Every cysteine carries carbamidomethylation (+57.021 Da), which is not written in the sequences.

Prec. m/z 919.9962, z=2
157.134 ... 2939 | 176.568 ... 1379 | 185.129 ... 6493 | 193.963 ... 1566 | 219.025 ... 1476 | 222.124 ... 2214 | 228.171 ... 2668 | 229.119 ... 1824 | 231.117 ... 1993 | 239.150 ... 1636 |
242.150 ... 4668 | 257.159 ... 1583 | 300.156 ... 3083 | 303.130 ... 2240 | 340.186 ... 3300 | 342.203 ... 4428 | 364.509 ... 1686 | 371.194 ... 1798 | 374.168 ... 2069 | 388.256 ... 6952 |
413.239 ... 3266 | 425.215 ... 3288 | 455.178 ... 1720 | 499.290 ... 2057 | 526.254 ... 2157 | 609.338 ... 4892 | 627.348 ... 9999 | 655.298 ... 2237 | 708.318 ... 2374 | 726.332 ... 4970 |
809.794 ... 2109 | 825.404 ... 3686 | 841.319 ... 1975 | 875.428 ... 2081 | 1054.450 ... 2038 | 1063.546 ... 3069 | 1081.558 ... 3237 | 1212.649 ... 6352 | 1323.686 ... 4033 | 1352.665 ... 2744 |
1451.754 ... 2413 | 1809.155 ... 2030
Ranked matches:
1. ALEGKQPEIGEEAVKQL: 0.90
Mods: none
Share of listed intensity explained: 51%
Precursor neutral mass: 1837.978 Da
Cleavage: one end was not made by the enzyme
Stretches of unproven order: A1-L2, E3-G4, P7-A13, K15-L17
Fragment ions:
b6+: 627.348
y3+: 388.256
b2+: 185.129
y11+: 1212.649
b6-H2O+: 609.338
y2-H2O+: 242.150
y12-NH3+: 1323.686
internal PEI: 340.186
internal LEG: 300.156
a2+: 157.134
b13+: 1352.665
b14+: 1451.754
internal PEIGEE: 655.298
internal PEIGE: 526.254
b5+: 499.290
b4+: 371.194

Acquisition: The sample was taken from Caenorhabditis elegans. The study asks whether the disordered C-terminal domain of the synaptonemal complex protein SYP-4 carries phosphorylation sites that regulate meiotic crossovers in C. elegans. HA-tagged SYP-4 was immunoprecipitated from meiotic nuclei of synchronised young adults (three biological replicates; two trypsin-digested, one chymotrypsin-digested) and analysed for phosphosites. There are no treatment or genotype comparisons. Sample details: strain: syp-4::ha(ie29); gfp::cosa-1(meIs8); genotype: HA-tagged SYP-4, GFP-tagged COSA-1; material: meiotic nuclei from germline; time: young adult (48 hours after L1); medium: peptone-enriched nematode growth medium with E. coli OP50; treatment: bait: anti-HA antibody (SYP-4::HA); extract: anti-HA immunoprecipitation, in-gel digestion. Proteins were subjected to digestion with chymotrypsin.